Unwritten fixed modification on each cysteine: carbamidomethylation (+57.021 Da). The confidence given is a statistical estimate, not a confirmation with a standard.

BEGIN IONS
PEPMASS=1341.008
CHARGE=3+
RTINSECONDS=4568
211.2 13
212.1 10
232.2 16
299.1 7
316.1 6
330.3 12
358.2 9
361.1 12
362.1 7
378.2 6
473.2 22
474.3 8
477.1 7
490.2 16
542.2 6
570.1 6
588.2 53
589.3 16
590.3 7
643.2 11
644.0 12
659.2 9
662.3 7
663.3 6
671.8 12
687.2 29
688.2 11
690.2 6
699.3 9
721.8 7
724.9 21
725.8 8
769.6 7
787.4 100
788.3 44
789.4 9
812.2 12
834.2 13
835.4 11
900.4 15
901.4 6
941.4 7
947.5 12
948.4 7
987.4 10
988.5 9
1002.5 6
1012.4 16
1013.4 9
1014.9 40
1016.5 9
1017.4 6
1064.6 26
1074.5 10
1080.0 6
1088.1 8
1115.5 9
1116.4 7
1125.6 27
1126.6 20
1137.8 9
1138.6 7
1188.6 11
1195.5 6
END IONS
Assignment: LGPYHMIEALSEVPIFDDVFLSVYPNSSLPSLEEGR
Confidence: almost certain, 98%
Modified residues: none | Elemental formula: C184H278N42O57S | Theoretical neutral mass: 4019.9867 Da | Matched intensity: 52% | Bonds covered: 18 of 35 | Protein: Bifunctional homocysteine S-methyltransferase/5,10-methylenetetrahydrofolate reductase (yitJ, O06745) | Protein's organism: Bacillus subtilis | Residues whose order the peaks leave open: L1-M6, S11-E12, V13-D18, V19-F20, L21-V23, Y24-P25, S31-L32, G35-R36
Fragment matches: 232.2 (y2) | 361.1 (y3) | 490.2 (y4) | 690.2 (y6) | 787.4 (y7) | 900.4 (y8) | 987.4 (y9) | 1074.5 (y10) | 1188.6 (y11) | 724.9 (y13(2+)) | 699.3 (b6) | 812.2 (b7) | 941.4 (b8) | 1012.4 (b9) | 1125.6 (b10) | 671.8 (b12(2+)) | 1014.9 (b18(2+)) | 1137.8 (b20(2+)) | 473.2 (y4-NH3) | 474.3 (y4-NH3+i) | 788.3 (y7+i) | 901.4 (y8+i) | 1013.4 (b9+i) | 1126.6 (b10+i)

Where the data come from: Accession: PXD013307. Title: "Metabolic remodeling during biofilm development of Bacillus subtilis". In terms of species, the sample is from Bacillus subtilis subsp. subtilis NCIB 3610 = ATCC 6051 = DSM 10. Experimental condition: strain: NCIB 3610; material: pellicle biofilm cells; time: 32 h. Enzyme: trypsin. How were the ions fragmented? By HCD. MS2 resolution: low (0.5 m/z tolerance).